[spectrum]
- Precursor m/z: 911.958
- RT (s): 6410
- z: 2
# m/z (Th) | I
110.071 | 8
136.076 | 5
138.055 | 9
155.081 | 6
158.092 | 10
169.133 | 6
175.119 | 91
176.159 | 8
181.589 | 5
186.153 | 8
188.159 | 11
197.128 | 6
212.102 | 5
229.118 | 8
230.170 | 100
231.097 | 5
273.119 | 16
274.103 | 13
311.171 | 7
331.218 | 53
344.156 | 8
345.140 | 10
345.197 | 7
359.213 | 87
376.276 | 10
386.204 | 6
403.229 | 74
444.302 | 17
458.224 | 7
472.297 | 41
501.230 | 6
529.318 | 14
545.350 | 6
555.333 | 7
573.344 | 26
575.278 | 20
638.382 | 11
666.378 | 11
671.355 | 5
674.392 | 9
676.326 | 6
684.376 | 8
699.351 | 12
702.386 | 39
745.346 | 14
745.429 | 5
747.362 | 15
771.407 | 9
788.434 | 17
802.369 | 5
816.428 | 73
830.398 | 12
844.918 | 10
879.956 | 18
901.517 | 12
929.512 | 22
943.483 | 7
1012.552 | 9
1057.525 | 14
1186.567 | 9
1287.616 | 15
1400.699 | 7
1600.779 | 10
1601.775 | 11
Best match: (+229.16)-EITENLM(+15.99)ATGDLDR
Confidence: 0.99
Modifications: a TMT 6/10/11-plex tag on the N-terminus and oxidation on M7
Matched intensity: 80%
Bond coverage: 11 of 13
Neutral mass: 1821.901 Da
Residues the ladder does not order: G10-D11, L12-D13
Peak identities:
158.092: y1-NH3+
175.119: y1+
229.118: int(DL)
230.170: tag ion
231.097: int(TE)
273.119: y2-NH3+
274.103: int(TGD)
331.218: a1+
345.140: int(TEN)
359.213: b1+
386.204: y3-NH3+
403.229: y3+
444.302: a2+
458.224: int(ITEN)
472.297: b2+
501.230: y4-NH3+
545.350: a3+
555.333: b3-H2O+
573.344: b3+
575.278: y5+
674.392: a4+
676.326: y6+
684.376: b4-H2O+
702.386: b4+
747.362: y7+
788.434: a5+
816.428: b5+
830.398: y8-CH4SO+
879.956: parent-CH4SO++
901.517: a6+
929.512: b6+
943.483: y9-CH4SO+
1012.552: b7-CH4SO+
1057.525: y10-CH4SO+
1186.567: y11-CH4SO+
1287.616: y12-CH4SO+
1400.699: y13-CH4SO+

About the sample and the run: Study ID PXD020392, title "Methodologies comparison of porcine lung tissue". The sample is from Sus scrofa domesticus. Recorded for this sample: material: lung tissue; tmt mix: control and hydrogen sulfide inhalation lung samples; fraction: fraction 4. Digest: trypsin. Which instrument and fragmentation? Orbitrap Fusion Lumos and HCD.